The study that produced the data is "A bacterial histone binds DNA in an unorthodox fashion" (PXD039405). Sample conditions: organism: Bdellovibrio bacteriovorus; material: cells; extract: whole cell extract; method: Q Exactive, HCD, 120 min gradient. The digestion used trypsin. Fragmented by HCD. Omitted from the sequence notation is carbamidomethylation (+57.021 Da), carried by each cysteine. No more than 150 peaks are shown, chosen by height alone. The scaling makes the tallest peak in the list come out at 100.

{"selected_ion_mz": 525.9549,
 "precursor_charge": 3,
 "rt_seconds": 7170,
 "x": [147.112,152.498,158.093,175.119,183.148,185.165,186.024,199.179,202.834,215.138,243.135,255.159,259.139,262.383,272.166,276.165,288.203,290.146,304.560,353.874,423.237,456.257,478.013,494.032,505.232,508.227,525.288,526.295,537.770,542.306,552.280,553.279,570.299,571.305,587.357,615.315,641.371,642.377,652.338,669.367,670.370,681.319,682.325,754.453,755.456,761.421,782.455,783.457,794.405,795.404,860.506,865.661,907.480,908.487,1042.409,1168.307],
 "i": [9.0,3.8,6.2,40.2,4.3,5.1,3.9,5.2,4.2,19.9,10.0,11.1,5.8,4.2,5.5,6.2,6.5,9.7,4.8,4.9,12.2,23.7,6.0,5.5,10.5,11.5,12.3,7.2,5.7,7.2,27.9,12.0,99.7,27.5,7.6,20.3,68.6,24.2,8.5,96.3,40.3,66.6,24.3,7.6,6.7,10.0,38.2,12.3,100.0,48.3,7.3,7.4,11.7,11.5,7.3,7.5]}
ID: RGIENVIIEEFTR
Chance of being right: 99%
Bonds covered: 9 of 12
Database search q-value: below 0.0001
Residues the ladder does not order: R1-E4
Matched peaks:
y1+: 175.119
y2+: 276.165
y3+: 423.237
y4+: 552.280
y5+: 681.319
y6+: 794.405
y7+: 907.480
b4+: 456.257
b5+: 570.299
b6+: 669.367
b7+: 782.455
y1-NH3+: 158.093
y2-NH3+: 259.139
b6-NH3+: 652.338
a5+: 542.306
a6+: 641.371
a7+: 754.453
internal IE-CO: 215.138
internal IE: 243.135
y4+ 13C: 553.279
b5+ 13C: 571.305
a6+ 13C: 642.377
b6+ 13C: 670.370
y5+ 13C: 682.325
a7+ 13C: 755.456
b7+ 13C: 783.457
y6+ 13C: 795.404
y7+ 13C: 908.487